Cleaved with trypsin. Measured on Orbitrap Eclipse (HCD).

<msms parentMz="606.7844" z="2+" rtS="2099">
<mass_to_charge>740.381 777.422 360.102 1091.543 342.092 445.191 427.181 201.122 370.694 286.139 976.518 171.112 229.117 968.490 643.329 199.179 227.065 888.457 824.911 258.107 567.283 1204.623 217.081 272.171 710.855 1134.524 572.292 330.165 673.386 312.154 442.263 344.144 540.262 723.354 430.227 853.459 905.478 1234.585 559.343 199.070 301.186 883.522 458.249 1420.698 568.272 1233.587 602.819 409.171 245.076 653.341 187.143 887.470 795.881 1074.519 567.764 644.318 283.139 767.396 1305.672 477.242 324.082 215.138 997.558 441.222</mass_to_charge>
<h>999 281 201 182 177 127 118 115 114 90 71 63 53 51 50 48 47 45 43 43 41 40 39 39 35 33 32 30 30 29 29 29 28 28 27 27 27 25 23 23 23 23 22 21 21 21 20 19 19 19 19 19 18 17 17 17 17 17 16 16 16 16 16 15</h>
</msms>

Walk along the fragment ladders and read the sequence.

Neutral precursor mass: 1211.554 Da, from m/z 606.7844 at charge 2+.

Starting from water plus a proton (19.018), the y series reads from the C-terminus:
y2 272.171: +253.153 = a gap, perhaps P + R
y3 458.249: +186.078 = W
y4 572.292: +114.043 = N
y5 643.329: +71.037 = A
y6 740.381: +97.052 = P
y7 853.459: +113.078 = L/I
y8 968.490: +115.031 = D
Intact peptide (MH+) less the final y ion: 244.07 = a gap, perhaps D + E, or M(+15.99) + P

b series, N-terminal end first, starting from the mass of a proton (1.007):
b2 245.076: +244.069 = a gap, perhaps D + E, or M(+15.99) + P
b3 360.102: +115.026 = D

Together the steps give <244.069>DLPANW<253.153>, with each open stretch written as its mass. L = Leu or Ile.

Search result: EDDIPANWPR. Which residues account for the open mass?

ED weighs 244.070, for the gap of 244.069.
PR weighs 253.154, for the gap of 253.153.
Calculated mass 1211.557 Da; observed 1211.554 Da.

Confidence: 99%
Ion assignments:
| m/z | ion |
|---|---|
| 201.122 | int DI-CO |
| 217.081 | a2 |
| 227.065 | b2-H2O |
| 229.117 | int DI |
| 245.076 | b2 |
| 272.171 | y2 |
| 283.139 | int PAN |
| 342.092 | b3-H2O |
| 344.144 | int DDI |
| 360.102 | b3 |
| 370.694 | y6 2+ |
| 441.222 | y3-NH3 |
| 458.249 | y3 |
| 572.292 | y4 |
| 643.329 | y5 |
| 723.354 | y6-NH3 |
| 740.381 | y6 |
| 853.459 | y7 |
| 968.490 | y8 |
Probable co-eluting peptide: AVDIDTIDAQPLHEGPK/3 at m/z 606.98, with b2 171.112, b3 286.139, y3 301.186, y4 430.227, y5 567.283, y7 777.422, y8 905.478, y9 976.518, y10 1091.543, y11 1204.623, y12 1305.672, y13 1420.698